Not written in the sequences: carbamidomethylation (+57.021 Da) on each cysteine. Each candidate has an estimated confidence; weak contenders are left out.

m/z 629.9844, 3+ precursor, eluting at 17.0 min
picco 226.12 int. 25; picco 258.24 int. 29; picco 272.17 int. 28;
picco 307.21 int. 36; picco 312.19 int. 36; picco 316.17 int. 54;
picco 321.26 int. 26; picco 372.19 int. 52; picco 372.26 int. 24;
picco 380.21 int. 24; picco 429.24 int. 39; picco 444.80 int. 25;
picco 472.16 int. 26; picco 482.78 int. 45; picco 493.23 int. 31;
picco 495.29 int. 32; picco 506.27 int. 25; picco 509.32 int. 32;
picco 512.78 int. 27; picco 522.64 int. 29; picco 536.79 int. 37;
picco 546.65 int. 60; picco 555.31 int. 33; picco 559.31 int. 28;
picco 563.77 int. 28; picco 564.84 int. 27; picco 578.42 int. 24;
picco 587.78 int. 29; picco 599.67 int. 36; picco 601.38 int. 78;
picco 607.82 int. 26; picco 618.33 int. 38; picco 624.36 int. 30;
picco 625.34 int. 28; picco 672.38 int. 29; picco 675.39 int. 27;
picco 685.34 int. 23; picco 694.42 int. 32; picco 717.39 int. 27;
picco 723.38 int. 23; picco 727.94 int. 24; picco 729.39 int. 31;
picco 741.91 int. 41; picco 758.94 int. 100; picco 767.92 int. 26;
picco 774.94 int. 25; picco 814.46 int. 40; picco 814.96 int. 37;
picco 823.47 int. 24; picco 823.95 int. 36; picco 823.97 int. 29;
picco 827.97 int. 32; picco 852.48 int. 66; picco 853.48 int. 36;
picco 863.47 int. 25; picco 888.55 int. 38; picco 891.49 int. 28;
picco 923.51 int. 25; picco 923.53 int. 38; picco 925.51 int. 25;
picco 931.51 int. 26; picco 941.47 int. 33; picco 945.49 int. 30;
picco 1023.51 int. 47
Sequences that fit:
  NEQEWAIEGISIENKK - very likely, 90%
Theoretical neutral mass: 1886.9374 Da
Precursor error: -3.2 ppm
Share of listed intensity explained: 20%
Bond coverage: 5 of 15
Source protein: Probable alpha-1,6-mannosyltransferase MNN10 (MNN10, P50108)
Species: Saccharomyces cerevisiae
Order not fixed by the main ion series: N1-Q3, A6-I7, G9-K16
Peak annotations: [(226.12, "b2-H2O"), (258.24, "y2-NH3"), (372.19, "b3"), (444.80, "y8²⁺"), (509.32, "y9²⁺"), (601.38, "y11²⁺"), (624.36, "p-H2O³⁺"), (694.42, "y12²⁺"), (758.94, "y13²⁺"), (888.55, "y8")]

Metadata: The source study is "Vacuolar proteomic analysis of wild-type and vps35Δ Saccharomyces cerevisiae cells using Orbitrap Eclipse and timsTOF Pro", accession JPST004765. The specimen is from Saccharomyces cerevisiae. Label-free proteomics of vacuoles isolated from wild-type and vps35Δ (retromer-deficient) Saccharomyces cerevisiae BY4741 cells harvested at stationary phase. The aim is to identify retromer cargoes that accumulate on vacuoles when retromer fails and that promote vacuolar membrane curvature linked to lipid droplet degradation. Recorded for this sample: strain: BY4741; material: isolated vacuoles; genotype: vps35 deletion; time: stationary phase. The digestion used trypsin. The fragment scans are low resolution (about ±0.5 m/z).